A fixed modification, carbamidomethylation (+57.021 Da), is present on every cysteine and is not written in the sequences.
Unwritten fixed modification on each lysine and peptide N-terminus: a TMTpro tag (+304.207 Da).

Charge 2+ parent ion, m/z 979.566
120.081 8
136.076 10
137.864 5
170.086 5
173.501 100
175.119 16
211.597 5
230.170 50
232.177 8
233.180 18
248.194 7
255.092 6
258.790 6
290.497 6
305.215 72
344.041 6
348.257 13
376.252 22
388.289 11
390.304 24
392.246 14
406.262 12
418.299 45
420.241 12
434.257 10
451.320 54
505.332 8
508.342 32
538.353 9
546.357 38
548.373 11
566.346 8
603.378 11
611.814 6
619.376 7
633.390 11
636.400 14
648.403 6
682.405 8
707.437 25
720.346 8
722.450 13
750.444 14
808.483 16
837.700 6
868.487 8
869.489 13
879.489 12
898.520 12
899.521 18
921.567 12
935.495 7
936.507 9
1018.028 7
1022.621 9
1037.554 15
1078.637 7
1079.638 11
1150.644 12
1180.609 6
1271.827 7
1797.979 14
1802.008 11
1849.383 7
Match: LQGFEGTLTAQGK
Estimated confidence: confident, 99%
Intensity explained: 46%
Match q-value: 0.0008
Source protein: Kalirin (Kalrn, P97924)
Species: Rattus norvegicus
Measured neutral mass: 1957.117 Da
Order not fixed by the main ion series: none
Explained peaks: 305.215 -> whole tag, 451.320 -> y1+, 418.299 -> b1+, 546.357 -> b2+, 508.342 -> y2+, 707.437 -> y4+, 390.304 -> a1+, 808.483 -> y5+, 1037.554 -> b7+, 636.400 -> y3+, 750.444 -> b4+, 722.450 -> a4+, 879.489 -> b5+, 1150.644 -> b8+, 921.567 -> y6+, 1079.638 -> y8+, 603.378 -> b3+, 1022.621 -> y7+, 936.507 -> b6+, 120.081 -> immonium F, 619.376 -> y3-NH3+

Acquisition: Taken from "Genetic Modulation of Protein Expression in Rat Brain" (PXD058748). This sample is of Rattus norvegicus origin. Experimental condition: material: whole brain. Cleaved with trypsin. Fragmentation by HCD; spectra measured on Orbitrap Fusion.